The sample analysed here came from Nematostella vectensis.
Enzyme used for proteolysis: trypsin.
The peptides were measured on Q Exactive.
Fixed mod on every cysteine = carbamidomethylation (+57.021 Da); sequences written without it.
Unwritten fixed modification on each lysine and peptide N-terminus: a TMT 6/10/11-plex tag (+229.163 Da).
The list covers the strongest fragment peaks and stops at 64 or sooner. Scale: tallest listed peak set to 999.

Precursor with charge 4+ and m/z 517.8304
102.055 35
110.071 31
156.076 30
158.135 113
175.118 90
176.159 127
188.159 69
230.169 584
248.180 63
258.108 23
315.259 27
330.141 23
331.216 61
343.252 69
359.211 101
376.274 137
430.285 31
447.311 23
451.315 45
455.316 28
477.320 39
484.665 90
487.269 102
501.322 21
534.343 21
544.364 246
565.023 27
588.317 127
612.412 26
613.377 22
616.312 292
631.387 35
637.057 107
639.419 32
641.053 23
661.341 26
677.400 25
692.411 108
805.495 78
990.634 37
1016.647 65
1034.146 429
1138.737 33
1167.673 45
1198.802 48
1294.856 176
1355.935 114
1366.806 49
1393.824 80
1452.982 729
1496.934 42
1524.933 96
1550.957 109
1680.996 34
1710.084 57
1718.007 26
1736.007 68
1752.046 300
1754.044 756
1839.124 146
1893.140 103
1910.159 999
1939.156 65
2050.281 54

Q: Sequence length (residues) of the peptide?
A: 10 amino acid residues.

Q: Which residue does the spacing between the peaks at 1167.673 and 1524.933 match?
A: The distance between the peaks is 357.260, which fits the residue mass of lysine (K) with a TMT 6/10/11-plex tag, 357.258.

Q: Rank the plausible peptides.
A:
1. EQEPPKKPAK	0.99

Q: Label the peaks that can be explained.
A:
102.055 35 imm(E)
110.071 31 unassigned
156.076 30 unassigned
158.135 113 unassigned
175.118 90 unassigned
176.159 127 unassigned
188.159 69 unassigned
230.169 584 tag ion
248.180 63 unassigned
258.108 23 unassigned
315.259 27 unassigned
330.141 23 unassigned
331.216 61 a1
343.252 69 unassigned
359.211 101 b1
376.274 137 y1
430.285 31 y2-NH3
447.311 23 y2
451.315 45 y4^2+
455.316 28 unassigned
477.320 39 unassigned
484.665 90 unassigned
487.269 102 b2
501.322 21 unassigned
534.343 21 unassigned
544.364 246 y3
565.023 27 unassigned
588.317 127 a3
612.412 26 unassigned
613.377 22 unassigned
616.312 292 b3
631.387 35 unassigned
637.057 107 unassigned
639.419 32 unassigned
641.053 23 unassigned
661.341 26 unassigned
677.400 25 unassigned
692.411 108 unassigned
805.495 78 unassigned
990.634 37 unassigned
1016.647 65 unassigned
1034.146 429 unassigned
1138.737 33 unassigned
1167.673 45 b6
1198.802 48 unassigned
1294.856 176 unassigned
1355.935 114 y6
1366.806 49 unassigned
1393.824 80 unassigned
1452.982 729 y7
1496.934 42 a7
1524.933 96 b7
1550.957 109 unassigned
1680.996 34 unassigned
1710.084 57 y9
1718.007 26 unassigned
1736.007 68 unassigned
1752.046 300 unassigned
1754.044 756 unassigned
1839.124 146 unassigned
1893.140 103 unassigned
1910.159 999 unassigned
1939.156 65 unassigned
2050.281 54 unassigned

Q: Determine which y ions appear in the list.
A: y1, y2, y3, y4, y6, y7 and y9.

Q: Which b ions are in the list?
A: b1, b2, b3, b6 and b7.